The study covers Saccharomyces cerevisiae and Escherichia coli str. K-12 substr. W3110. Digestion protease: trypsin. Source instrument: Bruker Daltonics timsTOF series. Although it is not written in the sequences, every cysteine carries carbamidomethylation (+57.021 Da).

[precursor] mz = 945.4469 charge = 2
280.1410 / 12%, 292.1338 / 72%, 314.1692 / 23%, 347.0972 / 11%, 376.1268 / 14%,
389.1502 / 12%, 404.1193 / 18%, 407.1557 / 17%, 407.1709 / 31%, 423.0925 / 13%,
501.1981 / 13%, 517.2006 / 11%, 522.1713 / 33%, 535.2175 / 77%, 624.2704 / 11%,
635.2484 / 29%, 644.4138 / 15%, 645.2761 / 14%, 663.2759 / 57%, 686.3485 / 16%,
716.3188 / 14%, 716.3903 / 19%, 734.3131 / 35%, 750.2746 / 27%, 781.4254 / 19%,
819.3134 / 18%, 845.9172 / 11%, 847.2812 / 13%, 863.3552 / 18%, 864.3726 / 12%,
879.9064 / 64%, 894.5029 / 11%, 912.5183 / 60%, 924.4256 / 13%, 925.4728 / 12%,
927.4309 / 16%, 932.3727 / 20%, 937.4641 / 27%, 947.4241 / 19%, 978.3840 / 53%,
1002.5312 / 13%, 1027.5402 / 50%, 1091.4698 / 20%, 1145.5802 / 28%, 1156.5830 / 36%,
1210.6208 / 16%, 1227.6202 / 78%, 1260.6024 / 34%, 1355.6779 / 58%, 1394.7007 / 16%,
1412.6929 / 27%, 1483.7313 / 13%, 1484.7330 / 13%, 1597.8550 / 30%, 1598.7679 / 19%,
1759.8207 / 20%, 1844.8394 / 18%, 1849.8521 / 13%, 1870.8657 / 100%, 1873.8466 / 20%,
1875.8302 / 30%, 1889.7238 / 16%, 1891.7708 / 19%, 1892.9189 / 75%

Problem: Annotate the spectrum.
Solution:
292.1338	y2
314.1692	b3
389.1502	y3-H2O
407.1557	y3
517.2006	y5-H2O
535.2175	y5
645.2761	y6-H2O
663.2759	y6
686.3485	b6
734.3131	y7
781.4254	b7-H2O
863.3552	y8
879.9064	b16(2+)
894.5029	b8-H2O
912.5183	b8
978.3840	y9
1027.5402	b9
1091.4698	y10
1156.5830	b10
1227.6202	b11
1355.6779	b12
1394.7007	b13-H2O
1412.6929	b13
1483.7313	b14
1484.7330	b14 13C
1598.7679	b15

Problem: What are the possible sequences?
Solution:
#1 EAIRESLLDEAQGADCL | 0.99

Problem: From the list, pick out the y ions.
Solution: y2, y3, y5, y6, y7, y8, y9 and y10.